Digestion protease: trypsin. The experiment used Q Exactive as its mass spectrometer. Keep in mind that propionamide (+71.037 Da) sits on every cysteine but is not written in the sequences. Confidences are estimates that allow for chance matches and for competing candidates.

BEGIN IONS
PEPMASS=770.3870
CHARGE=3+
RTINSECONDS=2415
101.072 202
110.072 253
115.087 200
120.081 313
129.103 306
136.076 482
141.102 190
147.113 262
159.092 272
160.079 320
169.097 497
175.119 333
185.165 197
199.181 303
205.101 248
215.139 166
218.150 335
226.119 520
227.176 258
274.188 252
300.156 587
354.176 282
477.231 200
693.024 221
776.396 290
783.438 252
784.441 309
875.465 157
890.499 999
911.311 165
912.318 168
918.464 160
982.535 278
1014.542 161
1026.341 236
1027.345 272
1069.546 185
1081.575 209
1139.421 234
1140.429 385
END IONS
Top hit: MTPQQVDQIAQGHVWLGSDAK - probable, 90%
Precursor mass error: +5.3 ppm
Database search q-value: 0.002
Observed mass: 2308.139 Da
Order not shown by the fragments: M1-T2, P3-Q11, G12-H13, W15-L16, G17-D19
Explained peaks: 218.15 (y2), 129.10 (y1-18), 776.40 (y7), 159.09 (immonium W), 147.11 (y1), 110.07 (immonium H), 205.10 (a2), 693.02 (y19^3), 101.07 (immonium Q), 477.23 (y5), 1069.55 (y10), 875.47 (y8)